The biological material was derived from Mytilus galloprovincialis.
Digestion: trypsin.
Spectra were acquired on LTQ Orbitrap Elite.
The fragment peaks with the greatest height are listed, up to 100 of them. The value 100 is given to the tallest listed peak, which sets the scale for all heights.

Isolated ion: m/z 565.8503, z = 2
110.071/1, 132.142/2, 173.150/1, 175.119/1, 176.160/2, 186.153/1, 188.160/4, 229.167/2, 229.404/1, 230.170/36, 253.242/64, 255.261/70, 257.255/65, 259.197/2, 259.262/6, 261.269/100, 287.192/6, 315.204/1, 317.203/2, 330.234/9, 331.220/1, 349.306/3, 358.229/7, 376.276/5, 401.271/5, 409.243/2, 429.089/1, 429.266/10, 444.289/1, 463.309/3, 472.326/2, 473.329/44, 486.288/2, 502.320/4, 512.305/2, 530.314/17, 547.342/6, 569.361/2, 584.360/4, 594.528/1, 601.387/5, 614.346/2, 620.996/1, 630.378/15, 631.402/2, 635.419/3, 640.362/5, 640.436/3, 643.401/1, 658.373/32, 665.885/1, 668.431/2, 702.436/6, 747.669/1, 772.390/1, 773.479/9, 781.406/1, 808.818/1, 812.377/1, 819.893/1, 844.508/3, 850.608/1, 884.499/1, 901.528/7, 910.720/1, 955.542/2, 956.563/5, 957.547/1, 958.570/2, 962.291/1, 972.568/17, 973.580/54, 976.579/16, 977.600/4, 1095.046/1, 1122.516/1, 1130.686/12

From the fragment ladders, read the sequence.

In neutral form, the 2+ precursor at m/z 565.8503 has a mass of 1129.686 Da.

With water plus a proton (19.018) as the starting point, the y ladder from the C-terminus reads:
y1 376.276: +357.258 = K(+229.16)
y2 473.329: +97.053 = P
y3 601.387: +128.058 = Q
y4 702.436: +101.049 = T
y5 773.479: +71.043 = A
y6 844.508: +71.029 = A
Delta mass, final y ion to intact peptide (MH+): 286.19 = G with the terminal +229.16

b ladder, read from the N-terminal end, beginning with a proton (1.007):
b1 287.192: +286.185 = G with the terminal +229.16
b2 358.229: +71.037 = A
b3 429.266: +71.037 = A
b4 530.314: +101.048 = T
b5 658.373: +128.059 = Q
Subtracting water and the last b ion from MH+: 454.31 = a mass that would fit K(+229.16) + P

So the match is (+229.16)-GAATQPK(+229.16), and its mass works out to 1129.686 Da.

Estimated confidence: almost certain, 99%
Fragment matches: 376.276 y1 +K(+229.16) | 473.329 y2 +P | 601.387 y3 +Q | 702.436 y4 +T | 773.479 y5 +A | 844.508 y6 +A | 287.192 b1 +(+229.16)-G | 358.229 b2 +A | 429.266 b3 +A | 530.314 b4 +T | 658.373 b5 +Q | 584.360 y3-NH3 | 512.305 b4-H2O | 640.362 b5-H2O | 259.197 a1 | 330.234 a2 | 401.271 a3 | 502.320 a4 | 630.378 a5 | 230.170 tag ion